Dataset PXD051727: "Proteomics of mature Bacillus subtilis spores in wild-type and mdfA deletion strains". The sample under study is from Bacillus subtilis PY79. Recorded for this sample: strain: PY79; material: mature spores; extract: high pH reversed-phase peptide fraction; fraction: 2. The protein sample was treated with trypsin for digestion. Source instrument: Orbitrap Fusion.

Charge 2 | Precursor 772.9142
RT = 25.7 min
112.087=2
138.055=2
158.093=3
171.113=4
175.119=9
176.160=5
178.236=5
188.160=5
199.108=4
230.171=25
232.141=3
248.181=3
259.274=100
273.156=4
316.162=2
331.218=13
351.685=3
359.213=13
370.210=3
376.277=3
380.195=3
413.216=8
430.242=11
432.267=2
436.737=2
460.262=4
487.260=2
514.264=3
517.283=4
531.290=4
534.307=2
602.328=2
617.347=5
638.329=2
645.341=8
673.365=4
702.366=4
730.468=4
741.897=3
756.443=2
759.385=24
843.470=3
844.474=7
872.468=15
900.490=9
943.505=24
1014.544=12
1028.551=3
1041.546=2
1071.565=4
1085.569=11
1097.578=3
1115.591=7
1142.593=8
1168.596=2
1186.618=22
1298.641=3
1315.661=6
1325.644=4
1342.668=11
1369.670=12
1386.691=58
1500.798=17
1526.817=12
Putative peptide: (tmt)-ETGQGGLAATPTGR (very high, 99%)
Molecular formula: C61[13C]4H110N19[15N]O23 | Calculated mass: 1543.8157 Da | Explained intensity: 49% | Cleavages seen: 12 of 13 | Protein match: Probable L-serine dehydratase, alpha chain (sdaAA, O34607) | Protein positions: 267-280 | Taxon: Bacillus subtilis
Fragment matches: 230.17 intact tag, 943.51 b8+, 759.39 b6+, 1186.62 y13+, 872.47 b7+, 359.21 b1+, 331.22 a1+, 1014.54 b9+, 1085.57 y12+, 430.24 y4+, 175.12 y1+, 900.49 y10+, 645.34 b4+, 413.22 y4-NH3+, 1115.59 b10+, 844.47 a7+, 617.35 a4+, 673.37 y7+, 460.26 b2+, 517.28 b3+, 199.11 int(TP), 531.29 y5+, 702.37 b5+, 171.11 int(GL), 158.09 y1-NH3+, 514.26 y5-NH3+, 1028.55 y11+, 232.14 y2+, 1097.58 b10-H2O+, 843.47 y9+, 432.27 a2+, 602.33 y6+, 112.09 immonium R-NH3, 316.16 y3-NH3+